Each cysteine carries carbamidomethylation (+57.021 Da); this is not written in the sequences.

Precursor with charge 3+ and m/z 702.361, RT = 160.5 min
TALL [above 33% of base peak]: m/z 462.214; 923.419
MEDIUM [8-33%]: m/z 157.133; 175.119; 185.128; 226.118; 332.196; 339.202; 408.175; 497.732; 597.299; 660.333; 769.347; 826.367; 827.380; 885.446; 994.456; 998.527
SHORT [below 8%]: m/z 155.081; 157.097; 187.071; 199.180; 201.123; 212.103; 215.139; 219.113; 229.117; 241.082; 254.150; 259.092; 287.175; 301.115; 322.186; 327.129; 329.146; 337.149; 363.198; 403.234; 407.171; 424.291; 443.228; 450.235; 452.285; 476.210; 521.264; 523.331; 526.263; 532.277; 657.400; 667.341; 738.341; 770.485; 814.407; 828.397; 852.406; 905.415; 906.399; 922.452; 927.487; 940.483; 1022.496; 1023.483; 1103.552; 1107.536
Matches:
1. ALFAEQPQLIAPGGN(deam)AYTSR | near certain
Monoisotopic mass: 2104.0589 Da; Matched intensity: 76%; Order not shown by the fragments: A1-L2, P7-Q8, G14-N15, T18-S19
Peak labels: 923.419 [y9] | 462.214 [y9 2+] | 826.367 [y8] | 994.456 [y10] | 597.299 [y5] | 998.527 [b9] | 226.118 [QP internal] | 157.133 [a2] | 339.202 [PQL internal] | 885.446 [b8] | 185.128 [b2] | 660.333 [b6] | 769.347 [y7] | 332.196 [b3] | 175.119 [y1] | 497.732 [y10 2+] | 155.081 [PG internal] | 1107.536 [y11] | 327.129 [PGGN(deam) internal] | 532.277 [b5] | 526.263 [y4] | 452.285 [PQLI internal] | 403.234 [b4] | 476.210 [FAEQ internal] | 212.103 [PGG internal] | 363.198 [y3] | 219.113 [FA internal] | 329.146 [AEQ internal] | 905.415 [y9-H2O] | 906.399 [y9-NH3] | 187.071 [N(deam)A internal] | 301.115 [GGN(deam)A internal]

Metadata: The sample originates from Phormidium sp. OSCR. Sample conditions: material: cell pellet; treatment: 13C-bicarbonate (2% 13C); setting: stirred photobioreactor, 16:8 h light:dark. The protease here was trypsin. Spectra were acquired by HCD fragmentation; the instrument was Q Exactive.